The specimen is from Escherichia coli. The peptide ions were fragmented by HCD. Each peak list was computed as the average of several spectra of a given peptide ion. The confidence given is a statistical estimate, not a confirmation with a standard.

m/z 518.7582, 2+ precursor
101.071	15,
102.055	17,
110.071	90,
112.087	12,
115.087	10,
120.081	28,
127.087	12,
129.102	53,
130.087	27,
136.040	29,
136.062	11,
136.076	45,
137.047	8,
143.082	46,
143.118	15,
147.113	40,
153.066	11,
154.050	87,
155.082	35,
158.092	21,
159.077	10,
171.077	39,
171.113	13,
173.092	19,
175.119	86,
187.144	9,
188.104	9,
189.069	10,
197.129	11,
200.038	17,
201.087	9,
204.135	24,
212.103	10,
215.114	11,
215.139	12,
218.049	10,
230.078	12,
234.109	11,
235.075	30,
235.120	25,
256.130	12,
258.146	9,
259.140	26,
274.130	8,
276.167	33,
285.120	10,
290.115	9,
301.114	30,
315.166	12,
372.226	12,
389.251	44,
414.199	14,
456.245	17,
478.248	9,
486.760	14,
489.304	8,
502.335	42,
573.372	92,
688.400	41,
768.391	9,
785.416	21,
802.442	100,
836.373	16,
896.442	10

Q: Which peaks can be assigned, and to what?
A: 175.119 -> y1 +R | 276.167 -> y2 +T | 389.251 -> y3 +I | 502.335 -> y4 +L | 573.372 -> y5 +A | 688.400 -> y6 +D | 802.442 -> y7 +N | 235.075 -> b2 +SM(ox) | 158.092 -> y1-NH3 | 259.140 -> y2-NH3 | 372.226 -> y3-NH3 | 785.416 -> y7-NH3 | 171.077 -> b2-CH4SO | 285.120 -> b3-CH4SO | 486.760 -> precursor-CH4SO++ | 301.114 -> int. NDA | 414.199 -> int. NDAL | 112.087 -> R-NH3 immonium

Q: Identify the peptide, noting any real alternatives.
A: SM(ox)NDALITR
Est. probability: 0.99

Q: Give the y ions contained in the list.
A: y1, y2, y3, y4, y5, y6 and y7.

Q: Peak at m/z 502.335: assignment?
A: The peak at m/z 502.335 belongs to y4, i.e. the last 4 residues (LITR), charge 1+.

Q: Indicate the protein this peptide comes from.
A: HTH-type transcriptional regulator MalT (malT, P06993), residues 279 to 287.